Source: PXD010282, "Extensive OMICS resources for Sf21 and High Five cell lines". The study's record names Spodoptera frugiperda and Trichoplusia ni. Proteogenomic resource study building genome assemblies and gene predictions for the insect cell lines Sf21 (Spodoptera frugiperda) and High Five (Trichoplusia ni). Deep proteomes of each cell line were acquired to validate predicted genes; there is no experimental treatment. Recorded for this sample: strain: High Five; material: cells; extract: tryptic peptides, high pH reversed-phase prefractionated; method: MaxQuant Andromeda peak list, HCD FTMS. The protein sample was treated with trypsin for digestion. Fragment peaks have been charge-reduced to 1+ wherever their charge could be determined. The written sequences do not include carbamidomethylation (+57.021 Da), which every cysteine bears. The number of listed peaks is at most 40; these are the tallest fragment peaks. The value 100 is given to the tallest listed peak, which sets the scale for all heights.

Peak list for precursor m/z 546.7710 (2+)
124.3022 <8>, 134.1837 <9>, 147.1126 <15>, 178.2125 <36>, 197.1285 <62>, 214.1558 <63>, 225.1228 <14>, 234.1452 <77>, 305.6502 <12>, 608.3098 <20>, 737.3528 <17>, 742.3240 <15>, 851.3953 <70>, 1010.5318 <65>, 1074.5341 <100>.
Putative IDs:
1. QLNEM[+15.9949]QVSK (99%)
PTMs: oxidation on M5
Calculated monoisotopic mass: 1091.5281 Da
Mass error: -0.6 ppm
Measured neutral mass: 1091.527 Da
Fragment matches:
y2: 234.15
y7: 851.40
a2: 214.16
y5: 608.31
y6: 737.35
b6-H2O: 742.32
y1: 147.11
b2-NH3: 225.12